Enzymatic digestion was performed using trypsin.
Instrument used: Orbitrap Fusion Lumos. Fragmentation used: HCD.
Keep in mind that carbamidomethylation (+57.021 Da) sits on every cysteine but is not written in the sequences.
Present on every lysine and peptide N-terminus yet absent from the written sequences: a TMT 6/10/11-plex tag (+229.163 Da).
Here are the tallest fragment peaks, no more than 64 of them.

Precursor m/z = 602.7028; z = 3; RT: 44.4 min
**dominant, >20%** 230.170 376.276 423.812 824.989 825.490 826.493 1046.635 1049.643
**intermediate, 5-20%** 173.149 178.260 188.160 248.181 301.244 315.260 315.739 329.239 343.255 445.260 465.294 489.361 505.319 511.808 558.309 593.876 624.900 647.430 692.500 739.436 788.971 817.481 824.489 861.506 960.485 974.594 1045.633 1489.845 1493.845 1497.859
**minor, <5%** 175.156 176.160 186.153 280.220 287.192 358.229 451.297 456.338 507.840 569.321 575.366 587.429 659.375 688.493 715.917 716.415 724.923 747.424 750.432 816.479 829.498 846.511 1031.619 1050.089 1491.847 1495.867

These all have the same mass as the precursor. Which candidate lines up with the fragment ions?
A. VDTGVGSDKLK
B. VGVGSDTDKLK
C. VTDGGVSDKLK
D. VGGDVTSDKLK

Candidate D.

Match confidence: very strong
Fragment ions:
m/z 230.170: whole tag
m/z 301.244: a1
m/z 329.239: b1
m/z 376.276: y1
m/z 423.812: y3(2+)
m/z 489.361: y2
m/z 558.309: b4
m/z 575.366: y6(2+)
m/z 624.900: y7(2+)
m/z 659.375: b9(2+)
m/z 715.917: b10(2+)
m/z 739.436: y10(2+)
m/z 960.485: b8
Probably co-isolated: SGAISAIK/2 at m/z 602.89, with b3 445.260, y4 647.430, b6 716.415, b7 829.498